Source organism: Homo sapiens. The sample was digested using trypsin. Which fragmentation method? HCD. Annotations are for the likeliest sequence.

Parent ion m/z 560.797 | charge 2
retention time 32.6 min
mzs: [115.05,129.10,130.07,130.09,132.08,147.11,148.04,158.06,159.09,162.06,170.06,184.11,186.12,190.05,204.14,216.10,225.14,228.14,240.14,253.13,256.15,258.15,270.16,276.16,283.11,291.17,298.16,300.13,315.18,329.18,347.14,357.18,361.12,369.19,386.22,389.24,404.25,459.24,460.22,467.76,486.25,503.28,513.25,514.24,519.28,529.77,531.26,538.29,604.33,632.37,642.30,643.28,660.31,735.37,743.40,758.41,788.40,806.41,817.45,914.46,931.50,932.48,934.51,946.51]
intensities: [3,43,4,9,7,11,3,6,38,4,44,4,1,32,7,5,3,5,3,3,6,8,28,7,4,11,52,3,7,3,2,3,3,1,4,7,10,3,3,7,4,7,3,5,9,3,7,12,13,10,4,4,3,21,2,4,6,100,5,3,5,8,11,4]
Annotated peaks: 147.11 (y1 +K), 276.16 (y2 +E), 389.24 (y3 +L), 604.33 (y5 +TN), 735.37 (y6 +M), 806.41 (y7 +A), 934.51 (y8 +K), 467.76 (y8^2), 315.18 (b2 +WK), 386.22 (b3 +A), 129.10 (y1-H2O), 130.09 (y1-NH3), 258.15 (y2-H2O), 788.40 (y7-H2O), 459.24 (y8-NH3^2), 298.16 (b2-NH3), 369.19 (b3-NH3), 216.10 (internal TN), 228.14 (internal NL), 329.18 (internal TNL), 347.14 (internal MTN), 357.18 (internal NLE), 460.22 (internal MTNL), 159.09 (imm(W))
Candidates:
1) WKAMTNLEK: 0.99
Mods: none | Matched intensity: 56% | Bond coverage: 7 of 8 | Species: Homo sapiens | Measured neutral mass: 1119.579 Da